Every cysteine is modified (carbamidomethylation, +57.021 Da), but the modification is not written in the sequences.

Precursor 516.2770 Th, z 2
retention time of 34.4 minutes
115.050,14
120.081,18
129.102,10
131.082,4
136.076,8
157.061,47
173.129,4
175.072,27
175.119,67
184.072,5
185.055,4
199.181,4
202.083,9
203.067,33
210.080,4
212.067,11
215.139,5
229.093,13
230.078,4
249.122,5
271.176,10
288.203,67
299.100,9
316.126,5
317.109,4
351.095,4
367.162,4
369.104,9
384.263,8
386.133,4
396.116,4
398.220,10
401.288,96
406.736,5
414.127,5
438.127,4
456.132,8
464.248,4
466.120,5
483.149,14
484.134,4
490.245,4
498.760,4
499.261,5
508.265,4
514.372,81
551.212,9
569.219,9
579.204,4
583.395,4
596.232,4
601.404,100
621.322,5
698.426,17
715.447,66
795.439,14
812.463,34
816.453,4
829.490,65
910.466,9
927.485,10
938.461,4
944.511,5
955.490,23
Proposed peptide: SDNNSLLLR (prob. 99%)
Modified residues: none | Molecular formula: C42H74N14O16 | Mass error: -1.2 ppm | Intensity explained: 71% | Bond coverage: 8 of 8 | Species: Homo sapiens | Neutral mass: 1030.539 Da
Ions assigned:
115.050,14 n/a
120.081,18 n/a
129.102,10 n/a
131.082,4 n/a
136.076,8 n/a
157.061,47 n/a
173.129,4 n/a
175.072,27 a2
175.119,67 y1
184.072,5 NS-H2O internal
185.055,4 b2-H2O
199.181,4 n/a
202.083,9 NS internal
203.067,33 b2
210.080,4 n/a
212.067,11 n/a
215.139,5 n/a
229.093,13 NN internal
230.078,4 DN internal
249.122,5 n/a
271.176,10 y2-NH3
288.203,67 y2
299.100,9 b3-H2O
316.126,5 NNS internal
317.109,4 b3
351.095,4 n/a
367.162,4 n/a
369.104,9 n/a
384.263,8 y3-NH3
386.133,4 n/a
396.116,4 n/a
398.220,10 n/a
401.288,96 y3
406.736,5 y7-NH3++
414.127,5 b4-NH3
438.127,4 n/a
456.132,8 n/a
464.248,4 y8-NH3++
466.120,5 n/a
483.149,14 n/a
484.134,4 n/a
490.245,4 n/a
498.760,4 n/a
499.261,5 n/a
508.265,4 n/a
514.372,81 y4
551.212,9 n/a
569.219,9 n/a
579.204,4 n/a
583.395,4 y5-H2O
596.232,4 n/a
601.404,100 y5
621.322,5 n/a
698.426,17 y6-NH3
715.447,66 y6
795.439,14 n/a
812.463,34 y7-NH3
816.453,4 n/a
829.490,65 y7
910.466,9 n/a
927.485,10 y8-NH3
938.461,4 n/a
944.511,5 y8
955.490,23 n/a

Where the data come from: Organism(s): Homo sapiens. The fragmentation method was HCD.